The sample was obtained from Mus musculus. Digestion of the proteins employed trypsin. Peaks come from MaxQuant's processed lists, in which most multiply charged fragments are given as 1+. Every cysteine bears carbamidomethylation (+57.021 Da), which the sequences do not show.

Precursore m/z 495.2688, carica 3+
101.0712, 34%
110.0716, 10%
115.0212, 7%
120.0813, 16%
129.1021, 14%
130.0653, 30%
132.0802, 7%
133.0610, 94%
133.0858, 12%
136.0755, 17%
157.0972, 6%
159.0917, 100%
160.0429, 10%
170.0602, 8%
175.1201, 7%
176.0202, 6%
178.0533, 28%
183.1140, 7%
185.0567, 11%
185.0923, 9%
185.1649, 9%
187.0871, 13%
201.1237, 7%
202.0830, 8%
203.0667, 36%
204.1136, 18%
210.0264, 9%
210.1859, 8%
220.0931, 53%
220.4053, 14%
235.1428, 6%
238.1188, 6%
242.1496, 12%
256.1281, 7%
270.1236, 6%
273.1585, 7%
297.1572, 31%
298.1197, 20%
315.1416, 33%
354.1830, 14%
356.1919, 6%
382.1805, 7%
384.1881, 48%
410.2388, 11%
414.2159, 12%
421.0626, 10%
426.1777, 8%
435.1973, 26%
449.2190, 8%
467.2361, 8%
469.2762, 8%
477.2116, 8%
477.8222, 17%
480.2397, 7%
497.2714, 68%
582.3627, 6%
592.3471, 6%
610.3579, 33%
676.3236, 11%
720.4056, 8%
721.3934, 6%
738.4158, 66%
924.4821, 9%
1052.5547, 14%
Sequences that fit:
1) SPAQILQWQVLSN - 99%
Calculated monoisotopic mass: 1482.7831 Da; Error: +1.0 ppm; Explained intensity: 61%; Bonds covered: 9 of 12; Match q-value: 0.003; Protein: Kappa-casein (CSN3, P02668); Position in protein: 90-102; Species: Bos taurus; Peptide ends: one end was not made by the enzyme
Fragment matches:
101.07 immonium Q
133.06 y(1)
157.10 a(2)
159.09 immonium W
183.11 internal-LS-H2O
185.09 b(2)
201.12 internal-LS
202.08 y(2)-H2O
203.07 y(2)-NH3
220.09 y(2)
238.12 b(3)-H2O
242.15 internal-QI
256.13 b(3)
297.16 internal-PAQ
356.19 a(4)
384.19 b(4)
410.24 internal-PAQI
414.22 internal-WQV
469.28 a(5)
497.27 b(5)
582.36 a(6)
592.35 b(6)-H2O
610.36 b(6)
720.41 b(7)-H2O
721.39 b(7)-NH3
738.42 b(7)
1052.55 b(9)